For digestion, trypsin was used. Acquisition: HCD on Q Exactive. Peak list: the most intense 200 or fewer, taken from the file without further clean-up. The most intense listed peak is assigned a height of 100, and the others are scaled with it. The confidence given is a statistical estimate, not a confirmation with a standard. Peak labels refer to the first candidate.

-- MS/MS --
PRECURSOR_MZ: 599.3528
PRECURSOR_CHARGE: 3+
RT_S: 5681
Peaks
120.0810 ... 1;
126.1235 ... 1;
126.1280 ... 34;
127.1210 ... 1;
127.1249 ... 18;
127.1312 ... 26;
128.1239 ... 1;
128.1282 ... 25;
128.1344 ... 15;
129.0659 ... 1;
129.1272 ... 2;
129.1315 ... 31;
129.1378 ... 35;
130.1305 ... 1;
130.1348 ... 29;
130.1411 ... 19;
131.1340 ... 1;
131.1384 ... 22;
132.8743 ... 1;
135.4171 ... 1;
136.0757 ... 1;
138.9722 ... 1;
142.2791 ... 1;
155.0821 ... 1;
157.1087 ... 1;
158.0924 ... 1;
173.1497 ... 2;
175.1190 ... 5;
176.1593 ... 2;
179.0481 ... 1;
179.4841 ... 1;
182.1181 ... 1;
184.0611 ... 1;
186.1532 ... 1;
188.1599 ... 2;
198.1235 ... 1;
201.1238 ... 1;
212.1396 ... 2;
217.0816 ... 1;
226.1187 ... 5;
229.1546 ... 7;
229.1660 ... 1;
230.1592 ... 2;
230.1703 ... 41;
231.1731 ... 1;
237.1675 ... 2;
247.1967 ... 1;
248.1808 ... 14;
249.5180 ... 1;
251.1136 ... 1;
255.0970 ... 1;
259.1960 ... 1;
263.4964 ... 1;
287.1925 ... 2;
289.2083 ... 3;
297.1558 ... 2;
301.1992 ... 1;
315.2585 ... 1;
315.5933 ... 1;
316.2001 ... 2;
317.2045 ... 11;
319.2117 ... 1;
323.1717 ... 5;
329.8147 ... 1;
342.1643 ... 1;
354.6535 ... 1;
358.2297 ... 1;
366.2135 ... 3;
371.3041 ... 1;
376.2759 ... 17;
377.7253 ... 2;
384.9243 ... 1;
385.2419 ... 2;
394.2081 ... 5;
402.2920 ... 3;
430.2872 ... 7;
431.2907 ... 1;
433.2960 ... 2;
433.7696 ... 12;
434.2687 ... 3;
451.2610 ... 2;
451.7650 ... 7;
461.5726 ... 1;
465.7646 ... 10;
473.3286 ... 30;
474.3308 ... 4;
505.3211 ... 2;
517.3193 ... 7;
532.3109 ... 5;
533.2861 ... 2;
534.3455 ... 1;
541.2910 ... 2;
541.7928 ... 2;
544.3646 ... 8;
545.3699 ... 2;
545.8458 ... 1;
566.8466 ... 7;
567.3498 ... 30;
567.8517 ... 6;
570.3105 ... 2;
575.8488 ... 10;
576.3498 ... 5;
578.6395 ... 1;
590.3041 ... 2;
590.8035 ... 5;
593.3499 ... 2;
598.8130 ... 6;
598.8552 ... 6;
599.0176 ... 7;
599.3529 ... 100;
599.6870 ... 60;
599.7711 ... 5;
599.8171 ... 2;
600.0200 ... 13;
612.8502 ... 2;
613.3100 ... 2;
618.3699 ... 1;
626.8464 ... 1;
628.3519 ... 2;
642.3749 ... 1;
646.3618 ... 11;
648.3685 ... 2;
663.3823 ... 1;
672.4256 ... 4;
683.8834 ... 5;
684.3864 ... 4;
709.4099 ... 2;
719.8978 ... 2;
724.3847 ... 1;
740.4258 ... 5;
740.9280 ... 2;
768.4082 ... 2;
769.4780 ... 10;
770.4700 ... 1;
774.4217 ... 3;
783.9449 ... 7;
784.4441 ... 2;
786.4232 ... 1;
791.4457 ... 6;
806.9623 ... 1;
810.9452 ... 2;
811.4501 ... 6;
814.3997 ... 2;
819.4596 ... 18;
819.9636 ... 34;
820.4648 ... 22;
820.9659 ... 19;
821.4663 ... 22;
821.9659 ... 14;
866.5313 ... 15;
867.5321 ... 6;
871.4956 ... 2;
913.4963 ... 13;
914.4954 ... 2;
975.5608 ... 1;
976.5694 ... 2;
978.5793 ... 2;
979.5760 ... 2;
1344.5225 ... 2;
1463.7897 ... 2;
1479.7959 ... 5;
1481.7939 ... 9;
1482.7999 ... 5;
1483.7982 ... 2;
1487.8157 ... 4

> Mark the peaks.
y1 (376.28), y2 (473.33), y2^2+ (237.17), y3 (544.36), y4 (672.43), y5 (769.48), y5^2+ (385.24), y6 (866.53), y6^2+ (433.77), y8^2+ (575.85), y10^2+ (683.88), y11^2+ (740.43), b1 (317.20), b2 (430.29), b3 (517.32), b4 (646.36), b5 (774.42), b6^2+ (465.76), b9^2+ (626.85), b4-H2O (628.35), b6-NH3 (913.50), a1 (289.21), a2 (402.29), a4 (618.37), p-H2O^3+ (593.35), p^3+ (599.35), PQA internal (297.16), PPQ internal (323.17), PPQA internal (394.21), intact tag (230.17), reporter ion (126.12), reporter ion (126.13), reporter ion (127.12), reporter ion (127.12), reporter ion (127.13), reporter ion (128.12), reporter ion (128.13), reporter ion (128.13), reporter ion (129.13), reporter ion (129.13), reporter ion (129.14), reporter ion (130.13), reporter ion (130.13), reporter ion (130.14), reporter ion (131.13), reporter ion (131.14), intact tag isotope (231.17), b2 isotope (431.29), y6^2+ isotope (434.27), y2 isotope (474.33), y3 isotope (545.37), y8^2+ isotope (576.35), p^3+ isotope (599.69), p^3+ 2nd isotope (600.02), y10^2+ isotope (684.39), y11^2+ isotope (740.93), y6 isotope (867.53), b6-NH3 isotope (914.50)

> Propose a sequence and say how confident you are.
(tmt)-SISEQRPPQAPK(tmt) (confidence 0.99)

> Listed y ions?
y1, y2, y3, y4, y5, y6, y8, y10 and y11.

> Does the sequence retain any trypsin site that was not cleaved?
Count: 0.